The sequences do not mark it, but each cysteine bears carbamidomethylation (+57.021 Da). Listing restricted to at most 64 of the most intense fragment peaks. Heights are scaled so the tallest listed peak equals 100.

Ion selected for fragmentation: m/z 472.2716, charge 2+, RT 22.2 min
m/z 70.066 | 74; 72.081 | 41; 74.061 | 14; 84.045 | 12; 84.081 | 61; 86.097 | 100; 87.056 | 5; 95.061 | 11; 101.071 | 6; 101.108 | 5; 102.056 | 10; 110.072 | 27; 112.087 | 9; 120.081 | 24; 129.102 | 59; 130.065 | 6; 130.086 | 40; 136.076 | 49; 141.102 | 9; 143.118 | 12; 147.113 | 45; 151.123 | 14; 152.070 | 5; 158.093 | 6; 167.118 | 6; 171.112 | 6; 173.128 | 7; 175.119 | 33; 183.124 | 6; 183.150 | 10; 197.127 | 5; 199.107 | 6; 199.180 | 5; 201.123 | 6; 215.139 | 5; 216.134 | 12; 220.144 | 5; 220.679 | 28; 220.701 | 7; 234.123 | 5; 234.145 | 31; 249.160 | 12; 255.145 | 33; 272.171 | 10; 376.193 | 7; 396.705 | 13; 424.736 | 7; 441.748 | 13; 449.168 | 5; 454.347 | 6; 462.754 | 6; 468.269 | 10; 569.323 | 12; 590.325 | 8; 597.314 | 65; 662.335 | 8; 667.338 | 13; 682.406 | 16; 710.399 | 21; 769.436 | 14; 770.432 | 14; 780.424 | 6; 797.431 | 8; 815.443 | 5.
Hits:
  [Delta:H(2)C(2)]-RVWELSK, likely, 80%
  other, long shot, 20%
Precursor neutral mass: 942.529 Da
Fragment matches: 72.08 V immonium, 84.05 E-18 immonium, 84.08 K-17 immonium, 86.10 L/I immonium, 101.11 K immonium, 102.06 E immonium, 112.09 R-17 immonium, 129.10 y1-18, 130.09 y1-17, 147.11 y1, 183.12 b1, 216.13 y2-18, 234.15 y2, 468.27 b3, 569.32 a4, 597.31 b4, 682.41 a5, 710.40 b5, 769.44 a6, 797.43 b6

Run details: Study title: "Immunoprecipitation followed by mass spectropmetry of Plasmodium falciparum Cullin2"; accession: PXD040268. Sample from Plasmodium falciparum 3D7. The study identifies interaction partners of Plasmodium falciparum Cullin-2 by anti-HA immunoprecipitation and mass spectrometry. Parasites expressing HA-tagged Cullin-2 (cDDHA knock-in, kept on trimethoprim) were compared with wild-type parasite control immunoprecipitates in three experiments. The sample: material: asexual blood-stage parasites (saponin-isolated); extract: anti-HA immunoprecipitate. The digesting enzyme was trypsin. Instrument: Q Exactive HF (fragmentation by HCD).